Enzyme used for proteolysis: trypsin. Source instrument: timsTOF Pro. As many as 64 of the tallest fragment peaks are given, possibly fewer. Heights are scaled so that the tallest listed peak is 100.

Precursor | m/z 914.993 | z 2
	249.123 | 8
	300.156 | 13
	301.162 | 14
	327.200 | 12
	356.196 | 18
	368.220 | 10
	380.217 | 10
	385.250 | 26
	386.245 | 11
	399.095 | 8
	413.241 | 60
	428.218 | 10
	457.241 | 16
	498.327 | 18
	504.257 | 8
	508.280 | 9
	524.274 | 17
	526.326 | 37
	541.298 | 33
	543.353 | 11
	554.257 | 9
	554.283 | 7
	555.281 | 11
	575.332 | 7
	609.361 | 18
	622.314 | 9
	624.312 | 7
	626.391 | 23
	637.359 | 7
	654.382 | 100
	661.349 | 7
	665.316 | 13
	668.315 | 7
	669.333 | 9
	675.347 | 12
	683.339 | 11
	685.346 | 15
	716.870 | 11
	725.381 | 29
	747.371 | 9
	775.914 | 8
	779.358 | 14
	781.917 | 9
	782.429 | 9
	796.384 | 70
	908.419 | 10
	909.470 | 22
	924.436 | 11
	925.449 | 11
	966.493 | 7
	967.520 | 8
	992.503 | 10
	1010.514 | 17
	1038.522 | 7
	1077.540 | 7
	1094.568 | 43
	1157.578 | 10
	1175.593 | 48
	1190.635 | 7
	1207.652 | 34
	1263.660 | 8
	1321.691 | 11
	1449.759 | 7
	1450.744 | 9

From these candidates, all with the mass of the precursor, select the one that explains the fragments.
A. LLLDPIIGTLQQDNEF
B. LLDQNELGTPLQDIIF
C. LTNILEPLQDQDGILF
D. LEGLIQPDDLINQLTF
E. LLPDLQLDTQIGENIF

LEGLIQPDDLINQLTF, listed as D.

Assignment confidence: 0.99
Peaks accounted for:
249.123 y2-H2O
300.156 b3
380.217 y3
413.241 b4
457.241 int. NQLT
498.327 a5
508.280 y4
526.326 b5
554.283 int. PDDLI
622.314 y5
626.391 a6
637.359 b6-NH3
654.382 b6
1077.540 b10-NH3
1094.568 b10
1157.578 y10-H2O
1175.593 y10
1190.635 b11-NH3
1207.652 b11
1321.691 b12
1449.759 b13